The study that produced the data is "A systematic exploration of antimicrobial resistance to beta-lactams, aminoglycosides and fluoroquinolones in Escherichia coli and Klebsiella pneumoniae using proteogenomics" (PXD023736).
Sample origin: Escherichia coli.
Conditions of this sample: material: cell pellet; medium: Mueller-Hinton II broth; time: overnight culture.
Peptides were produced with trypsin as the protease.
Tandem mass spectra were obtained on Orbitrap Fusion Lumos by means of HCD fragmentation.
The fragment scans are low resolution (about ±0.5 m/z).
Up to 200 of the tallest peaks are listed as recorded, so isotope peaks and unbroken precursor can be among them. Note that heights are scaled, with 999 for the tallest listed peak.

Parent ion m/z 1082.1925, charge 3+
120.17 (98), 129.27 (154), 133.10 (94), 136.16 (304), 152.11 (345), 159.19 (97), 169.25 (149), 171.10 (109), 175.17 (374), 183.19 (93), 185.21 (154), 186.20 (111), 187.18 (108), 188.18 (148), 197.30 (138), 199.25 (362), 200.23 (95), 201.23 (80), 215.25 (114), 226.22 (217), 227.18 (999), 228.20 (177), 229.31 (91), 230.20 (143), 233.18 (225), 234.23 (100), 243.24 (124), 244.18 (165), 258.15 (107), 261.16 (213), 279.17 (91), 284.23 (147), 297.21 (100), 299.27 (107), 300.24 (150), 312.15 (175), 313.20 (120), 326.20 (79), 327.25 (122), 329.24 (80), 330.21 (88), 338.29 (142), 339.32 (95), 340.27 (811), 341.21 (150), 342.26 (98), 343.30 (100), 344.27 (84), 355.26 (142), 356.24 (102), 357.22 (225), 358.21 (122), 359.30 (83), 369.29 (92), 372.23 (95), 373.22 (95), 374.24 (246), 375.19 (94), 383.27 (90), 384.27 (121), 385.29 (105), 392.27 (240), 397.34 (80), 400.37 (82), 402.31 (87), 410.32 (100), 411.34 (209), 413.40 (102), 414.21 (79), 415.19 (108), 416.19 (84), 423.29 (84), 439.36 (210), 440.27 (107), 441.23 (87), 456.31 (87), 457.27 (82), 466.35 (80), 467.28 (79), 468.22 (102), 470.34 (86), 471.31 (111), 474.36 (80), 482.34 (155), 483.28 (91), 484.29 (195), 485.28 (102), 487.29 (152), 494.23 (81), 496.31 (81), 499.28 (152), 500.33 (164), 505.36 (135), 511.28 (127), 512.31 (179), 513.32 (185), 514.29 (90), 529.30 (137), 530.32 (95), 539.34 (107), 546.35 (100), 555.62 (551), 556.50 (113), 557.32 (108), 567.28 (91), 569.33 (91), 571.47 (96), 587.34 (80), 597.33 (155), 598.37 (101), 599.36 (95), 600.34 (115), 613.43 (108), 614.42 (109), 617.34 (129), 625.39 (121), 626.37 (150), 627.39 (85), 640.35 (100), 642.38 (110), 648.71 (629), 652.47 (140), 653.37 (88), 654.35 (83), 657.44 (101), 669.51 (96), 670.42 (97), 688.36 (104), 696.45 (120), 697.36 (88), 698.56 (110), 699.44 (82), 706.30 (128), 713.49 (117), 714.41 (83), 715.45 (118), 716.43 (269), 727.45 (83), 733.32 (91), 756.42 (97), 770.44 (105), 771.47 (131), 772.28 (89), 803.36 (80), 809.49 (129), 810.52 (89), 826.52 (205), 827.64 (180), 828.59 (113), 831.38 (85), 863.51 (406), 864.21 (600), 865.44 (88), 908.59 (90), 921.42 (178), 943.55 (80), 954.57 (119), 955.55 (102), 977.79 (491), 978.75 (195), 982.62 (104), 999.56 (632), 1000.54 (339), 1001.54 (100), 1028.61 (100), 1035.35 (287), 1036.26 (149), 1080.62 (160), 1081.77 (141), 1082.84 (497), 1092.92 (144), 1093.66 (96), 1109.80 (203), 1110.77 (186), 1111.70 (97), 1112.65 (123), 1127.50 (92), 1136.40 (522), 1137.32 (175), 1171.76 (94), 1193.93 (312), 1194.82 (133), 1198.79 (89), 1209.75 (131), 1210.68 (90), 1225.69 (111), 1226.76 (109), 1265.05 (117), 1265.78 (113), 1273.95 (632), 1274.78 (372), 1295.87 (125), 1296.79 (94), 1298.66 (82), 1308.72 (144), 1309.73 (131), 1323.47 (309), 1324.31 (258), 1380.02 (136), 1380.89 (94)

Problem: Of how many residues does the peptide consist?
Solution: Peptide length = 29 residues.

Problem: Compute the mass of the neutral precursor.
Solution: The value is 3243.556 Da, the product of (m/z − 1.00728) and 3.

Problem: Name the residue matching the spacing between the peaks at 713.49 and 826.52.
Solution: Measured gap 113.03 versus residue mass 113.08: a match to leucine or isoleucine (L/I).

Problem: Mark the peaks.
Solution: 175.17 y1 +R, 402.31 y3 +AR, 499.28 y4 +P, 713.49 y6 +TL, 826.52 y7 +I, 1109.80 y10 +ALV, 555.62 y10++, 1295.87 y12 +AD, 648.71 y12++, 771.47 y14++ +MD, 863.51 y16++ +AL, 977.79 y18++ +LD, 1035.35 y19++ +D, 1136.40 y21++ +SD, 1193.93 y22++ +D, 1273.95 y23++ +C[Carbamidomethyl], 1323.47 y24++ +V, 261.16 b2 +ME, 487.29 b4 +PE, 600.34 b5 +L, 1296.79 y12 isotope

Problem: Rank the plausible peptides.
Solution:
1) MEPELVC[Carbamidomethyl]DSDDLDALMDADALVITLPARR 0.99

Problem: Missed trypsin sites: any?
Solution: 1 found, after R28.

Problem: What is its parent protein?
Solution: Protein YeeZ (yeeZ, P0AD13), residues 52 to 80.

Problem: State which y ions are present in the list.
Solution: y1, y3, y4, y6, y7, y10, y12, y14, y16, y18, y19, y21, y22, y23 and y24.